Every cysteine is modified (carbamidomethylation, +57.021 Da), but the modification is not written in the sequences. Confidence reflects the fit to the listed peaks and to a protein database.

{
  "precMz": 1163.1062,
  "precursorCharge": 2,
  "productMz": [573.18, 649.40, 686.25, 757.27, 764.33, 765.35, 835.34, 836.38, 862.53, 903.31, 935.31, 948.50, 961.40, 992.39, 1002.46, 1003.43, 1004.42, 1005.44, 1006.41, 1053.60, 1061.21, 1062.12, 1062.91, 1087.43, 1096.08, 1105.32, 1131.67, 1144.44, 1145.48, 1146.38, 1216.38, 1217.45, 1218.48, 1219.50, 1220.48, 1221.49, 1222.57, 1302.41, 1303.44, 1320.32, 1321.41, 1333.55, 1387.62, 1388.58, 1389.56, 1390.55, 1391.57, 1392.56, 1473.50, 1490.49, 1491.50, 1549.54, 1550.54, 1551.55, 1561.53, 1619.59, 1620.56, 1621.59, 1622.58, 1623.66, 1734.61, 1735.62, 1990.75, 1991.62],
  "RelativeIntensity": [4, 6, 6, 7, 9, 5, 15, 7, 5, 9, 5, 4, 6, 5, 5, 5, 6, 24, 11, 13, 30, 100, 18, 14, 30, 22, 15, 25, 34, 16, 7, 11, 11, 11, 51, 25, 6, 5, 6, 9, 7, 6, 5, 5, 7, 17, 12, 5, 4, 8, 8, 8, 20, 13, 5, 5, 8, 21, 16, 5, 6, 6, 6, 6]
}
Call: TTPYQIACGISQGLADNTVIAK(+4) (confident)
PTMs: a SILAC label on K22; Molecular formula: C100H161[2H]4N27O34S; Calculated mass: 2324.1984 Da; Error: -0.2 ppm; Share of listed intensity explained: 63%; Bonds covered: 13 of 21; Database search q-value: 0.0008; Protein: Threonine--tRNA ligase 1, cytoplasmic (TARS1, P26639); Species: Homo sapiens; Measured neutral mass: 2324.198 Da
Explained peaks:
m/z 649.40: y6+
m/z 764.33: y7+
m/z 835.34: y8+
m/z 948.50: y9+
m/z 1005.44: y10+
m/z 1220.48: y12+
m/z 1333.55: y13+
m/z 1390.55: y14+
m/z 1550.54: y15+
m/z 1621.59: y16+
m/z 1734.61: y17+
m/z 1062.12: y20++
m/z 935.31: b8+
m/z 992.39: b9+
m/z 1105.32: b10+
m/z 1320.32: b12+
m/z 1490.49: b14+
m/z 1561.53: b15+
m/z 1990.75: b19+
m/z 1004.42: y19-H2O++
m/z 573.18: b5-H2O+
m/z 686.25: b6-H2O+
m/z 757.27: b7-H2O+
m/z 1087.43: b10-H2O+
m/z 1302.41: b12-H2O+
m/z 1303.44: b12-NH3+
m/z 1473.50: b14-NH3+
m/z 765.35: y7+ isotope
m/z 836.38: y8+ isotope
m/z 1006.41: y10+ isotope
m/z 1221.49: y12+ isotope
m/z 1321.41: b12+ isotope
m/z 1391.57: y14+ isotope
m/z 1491.50: b14+ isotope
m/z 1551.55: y15+ isotope
m/z 1622.58: y16+ isotope
m/z 1735.62: y17+ isotope
m/z 1991.62: b19+ isotope

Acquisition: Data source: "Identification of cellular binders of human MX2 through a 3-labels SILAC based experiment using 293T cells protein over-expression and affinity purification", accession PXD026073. Sample organism: Homo sapiens. Recorded for this sample: strain: 293T; material: cell lysate; extract: streptavidin affinity purification. The protease used was trypsin. Spectra were acquired on LTQ Orbitrap Velos. Fragment masses are of low resolution, good to about 0.5 m/z.